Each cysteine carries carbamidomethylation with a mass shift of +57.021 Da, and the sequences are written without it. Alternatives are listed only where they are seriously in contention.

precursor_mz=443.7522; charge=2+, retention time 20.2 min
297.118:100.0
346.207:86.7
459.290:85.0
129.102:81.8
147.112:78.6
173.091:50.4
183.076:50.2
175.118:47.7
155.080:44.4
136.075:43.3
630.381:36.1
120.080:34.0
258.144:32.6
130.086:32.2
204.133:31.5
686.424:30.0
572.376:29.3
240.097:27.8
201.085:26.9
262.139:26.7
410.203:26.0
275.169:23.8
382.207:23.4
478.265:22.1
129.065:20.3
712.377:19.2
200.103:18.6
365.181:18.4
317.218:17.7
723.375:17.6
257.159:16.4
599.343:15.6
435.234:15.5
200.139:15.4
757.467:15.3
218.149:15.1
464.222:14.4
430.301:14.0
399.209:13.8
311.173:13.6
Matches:
1) EANLLAQK 99%
Modified residues: none
Monoisotopic mass: 885.4920 Da
Precursor mass error: -2.4 ppm
Matched intensity: 61%
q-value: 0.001
Species: Caenorhabditis elegans
Observed mass: 885.490 Da
Residues the ladder does not order: none
Fragment matches:
297.118:100.0 = b3-18
346.207:86.7 = y3
459.290:85.0 = y4
129.102:81.8 = y1-18
147.112:78.6 = y1
173.091:50.4 = a2
183.076:50.2 = b2-18
175.118:47.7 = none
155.080:44.4 = none
136.075:43.3 = none
630.381:36.1 = none
120.080:34.0 = none
258.144:32.6 = y2-17
130.086:32.2 = y1-17
204.133:31.5 = none
686.424:30.0 = y6
572.376:29.3 = y5
240.097:27.8 = none
201.085:26.9 = b2
262.139:26.7 = none
410.203:26.0 = b4-18
275.169:23.8 = y2
382.207:23.4 = none
478.265:22.1 = none
129.065:20.3 = none
712.377:19.2 = none
200.103:18.6 = internal AQ
365.181:18.4 = none
317.218:17.7 = none
723.375:17.6 = b7-17
257.159:16.4 = y2-18
599.343:15.6 = none
435.234:15.5 = p-17^2
200.139:15.4 = none
757.467:15.3 = y7
218.149:15.1 = none
464.222:14.4 = none
430.301:14.0 = none
399.209:13.8 = none
311.173:13.6 = none

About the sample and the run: This one is from Caenorhabditis elegans. Recorded for this sample: material: embryos; treatment: heat stress (26 °C); extract: GFP-Trap immunoprecipitation. The proteins had been digested by trypsin. MS/MS on Orbitrap Exploris 480, fragmentation by HCD.